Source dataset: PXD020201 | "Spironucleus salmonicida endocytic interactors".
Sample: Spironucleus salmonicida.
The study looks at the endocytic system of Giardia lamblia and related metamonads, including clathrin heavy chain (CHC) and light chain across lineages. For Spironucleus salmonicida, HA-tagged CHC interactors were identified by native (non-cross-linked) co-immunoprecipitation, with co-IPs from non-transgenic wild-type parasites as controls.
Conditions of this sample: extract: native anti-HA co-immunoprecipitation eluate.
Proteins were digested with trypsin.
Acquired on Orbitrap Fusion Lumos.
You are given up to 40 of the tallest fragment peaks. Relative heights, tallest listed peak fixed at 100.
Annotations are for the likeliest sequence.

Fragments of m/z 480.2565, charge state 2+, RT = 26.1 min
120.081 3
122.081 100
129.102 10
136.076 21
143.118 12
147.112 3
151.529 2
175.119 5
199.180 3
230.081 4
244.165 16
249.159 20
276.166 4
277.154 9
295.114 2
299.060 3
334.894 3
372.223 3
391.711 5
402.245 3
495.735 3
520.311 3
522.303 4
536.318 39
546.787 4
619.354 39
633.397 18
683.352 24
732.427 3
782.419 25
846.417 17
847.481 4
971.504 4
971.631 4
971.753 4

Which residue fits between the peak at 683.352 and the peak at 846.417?
For a gap of 163.065, the match is tyrosine (Y), with residue mass 163.063.

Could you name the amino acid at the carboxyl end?
R = arginine.

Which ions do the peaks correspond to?
175.119 (y1), 276.166 (y2), 536.318 (y4), 683.352 (y5), 846.417 (y6), 277.154 (b2), 372.223 (y3-NH3), 619.354 (y5-CH4SO), 782.419 (y6-CH4SO), 249.159 (a2), 120.081 (immonium F), 136.076 (immonium Y)

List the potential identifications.
IYM[+15.9949]FLTR - 0.99

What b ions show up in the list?
b2.

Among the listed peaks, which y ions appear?
y1, y2, y4, y5 and y6.

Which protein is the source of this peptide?
glycine--tRNA ligase (SS50377_13082, V6LQR6), residues 287 to 293.